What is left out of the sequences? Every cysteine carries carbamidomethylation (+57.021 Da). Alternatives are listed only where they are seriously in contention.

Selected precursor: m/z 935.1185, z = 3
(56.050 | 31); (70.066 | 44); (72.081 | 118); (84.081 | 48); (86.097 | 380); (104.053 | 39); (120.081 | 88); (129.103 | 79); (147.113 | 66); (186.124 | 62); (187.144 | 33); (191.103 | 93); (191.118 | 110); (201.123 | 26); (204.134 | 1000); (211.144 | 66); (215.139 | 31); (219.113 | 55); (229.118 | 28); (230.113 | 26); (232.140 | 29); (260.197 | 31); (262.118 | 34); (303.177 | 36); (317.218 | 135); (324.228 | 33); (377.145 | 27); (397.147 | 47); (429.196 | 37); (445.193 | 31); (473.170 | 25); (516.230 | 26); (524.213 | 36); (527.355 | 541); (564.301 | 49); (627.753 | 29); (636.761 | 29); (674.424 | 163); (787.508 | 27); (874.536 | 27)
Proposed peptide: N(deam)GHSPSEAFNETVEEATQSLFPLIGK, probability 80%
Measured neutral mass: 2802.334 Da
Peak labels:
(56.050 | 31) [n/a]; (70.066 | 44) [imm(P)]; (72.081 | 118) [imm(V)]; (84.081 | 48) [imm(K-NH3)]; (86.097 | 380) [imm(L/I)]; (104.053 | 39) [n/a]; (120.081 | 88) [imm(F)]; (129.103 | 79) [y1-H2O]; (147.113 | 66) [y1]; (186.124 | 62) [y2-H2O]; (187.144 | 33) [n/a]; (191.103 | 93) [n/a]; (191.118 | 110) [internal AF-CO]; (201.123 | 26) [internal TV]; (204.134 | 1000) [y2]; (211.144 | 66) [internal PL]; (215.139 | 31) [n/a]; (219.113 | 55) [internal AF]; (229.118 | 28) [internal VE]; (230.113 | 26) [internal TQ]; (232.140 | 29) [n/a]; (260.197 | 31) [n/a]; (262.118 | 34) [internal FN]; (303.177 | 36) [n/a]; (317.218 | 135) [y3]; (324.228 | 33) [internal PLI]; (377.145 | 27) [n/a]; (397.147 | 47) [b4]; (429.196 | 37) [internal VEEA]; (445.193 | 31) [n/a]; (473.170 | 25) [n/a]; (516.230 | 26) [n/a]; (524.213 | 36) [n/a]; (527.355 | 541) [y5]; (564.301 | 49) [n/a]; (627.753 | 29) [b12-H2O^2+]; (636.761 | 29) [b12^2+]; (674.424 | 163) [y6]; (787.508 | 27) [y7]; (874.536 | 27) [y8]

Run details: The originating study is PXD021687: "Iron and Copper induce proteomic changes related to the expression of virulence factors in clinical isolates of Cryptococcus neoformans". Taxonomy: Cryptococcus neoformans VNI. The sample: strain: clinical isolate 2807 (VNI); material: cytoplasmic protein extract of yeast cells; medium: minimal medium. The protease here was trypsin. Acquisition was done on Q Exactive HF.